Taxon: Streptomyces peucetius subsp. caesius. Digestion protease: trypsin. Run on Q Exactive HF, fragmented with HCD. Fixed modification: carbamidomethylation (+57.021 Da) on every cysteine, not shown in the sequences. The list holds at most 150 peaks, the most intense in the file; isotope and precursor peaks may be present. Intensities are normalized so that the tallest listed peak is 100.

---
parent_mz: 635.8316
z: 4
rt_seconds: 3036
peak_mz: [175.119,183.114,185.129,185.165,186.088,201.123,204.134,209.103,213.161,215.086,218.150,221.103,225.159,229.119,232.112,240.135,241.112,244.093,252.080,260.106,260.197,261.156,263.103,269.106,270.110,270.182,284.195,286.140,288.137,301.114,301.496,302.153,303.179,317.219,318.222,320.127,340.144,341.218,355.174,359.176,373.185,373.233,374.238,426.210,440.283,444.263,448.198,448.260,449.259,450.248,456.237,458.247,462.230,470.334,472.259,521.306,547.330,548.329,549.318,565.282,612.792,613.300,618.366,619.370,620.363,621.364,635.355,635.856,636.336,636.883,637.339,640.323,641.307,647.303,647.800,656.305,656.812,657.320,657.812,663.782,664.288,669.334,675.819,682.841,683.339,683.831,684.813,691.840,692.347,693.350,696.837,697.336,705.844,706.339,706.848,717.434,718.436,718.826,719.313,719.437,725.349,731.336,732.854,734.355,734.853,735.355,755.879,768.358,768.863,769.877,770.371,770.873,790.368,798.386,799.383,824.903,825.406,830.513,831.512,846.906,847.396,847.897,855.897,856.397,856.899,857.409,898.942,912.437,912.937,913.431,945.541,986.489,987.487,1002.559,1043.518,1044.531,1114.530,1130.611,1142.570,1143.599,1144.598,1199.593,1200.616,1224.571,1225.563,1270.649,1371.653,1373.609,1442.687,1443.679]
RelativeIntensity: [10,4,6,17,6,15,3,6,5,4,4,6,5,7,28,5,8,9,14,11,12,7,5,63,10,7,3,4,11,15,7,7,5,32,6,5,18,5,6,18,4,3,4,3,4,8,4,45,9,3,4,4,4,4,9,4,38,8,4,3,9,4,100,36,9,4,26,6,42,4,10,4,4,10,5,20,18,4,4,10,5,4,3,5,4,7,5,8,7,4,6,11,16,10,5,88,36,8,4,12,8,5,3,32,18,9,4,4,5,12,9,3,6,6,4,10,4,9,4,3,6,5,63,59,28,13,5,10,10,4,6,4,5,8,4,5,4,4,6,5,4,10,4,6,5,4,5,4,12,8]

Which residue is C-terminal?
Lysine, i.e. K.

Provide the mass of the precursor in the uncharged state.
Subtract 1.00728 from the m/z and multiply the result by 4: 2539.297 Da.

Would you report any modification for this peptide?
Negative.

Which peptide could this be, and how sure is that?
1) MHANKREEIDSVGAGDIVAVMGLK | 0.99

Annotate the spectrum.
y2 +LK at 260.197, y3 +G at 317.219, y4 +M at 448.260, y5 +V at 547.330, y6 +A at 618.366, y7 +V at 717.434, y8 +I at 830.513, y9 +D at 945.541, y10 +G at 1002.559, y12 +GA at 1130.611, b2 +MH at 269.106, b3 +A at 340.144, b10 at 1224.571, b10(2+) at 612.792, b11(2+) +S at 656.305, b12(2+) +V at 705.844, b13(2+) +G at 734.355, b14(2+) +A at 769.877, b15(2+) +G at 798.386, b16(2+) +D at 855.897, b17(2+) +I at 912.437, b11-H2O(2+) at 647.303, b12-H2O(2+) at 696.837, b12-NH3(2+) at 697.336, b13-H2O(2+) at 725.349, b16-H2O(2+) at 846.906, b16-NH3(2+) at 847.396, a2 at 241.112, parent(2+) at 1270.649, internal IV-CO at 185.165, internal AN at 186.088, internal ID-CO at 201.123, internal HA at 209.103, internal IV at 213.161, internal ID at 229.119, internal AGD at 244.093, internal VAV at 270.182, internal IVA at 284.195, internal GDI at 286.140, internal VMG at 288.137, internal GAGD at 301.114, internal AVM at 302.153, internal AVMG at 359.176, b2 iso1 at 270.110, y3 iso1 at 318.222, y5 iso1 at 548.329, y6 iso1 at 619.370, b11-H2O(2+) iso1 at 647.800, b11(2+) iso1 at 656.812, b11(2+) iso2 at 657.320, y7 iso1 at 718.436, y7 iso2 at 719.437, b13(2+) iso1 at 734.853, b13(2+) iso2 at 735.355, y8 iso1 at 831.512, b16-NH3(2+) iso1 at 847.897, b16(2+) iso1 at 856.397, b16(2+) iso2 at 856.899, b17(2+) iso1 at 912.937, b17(2+) iso2 at 913.431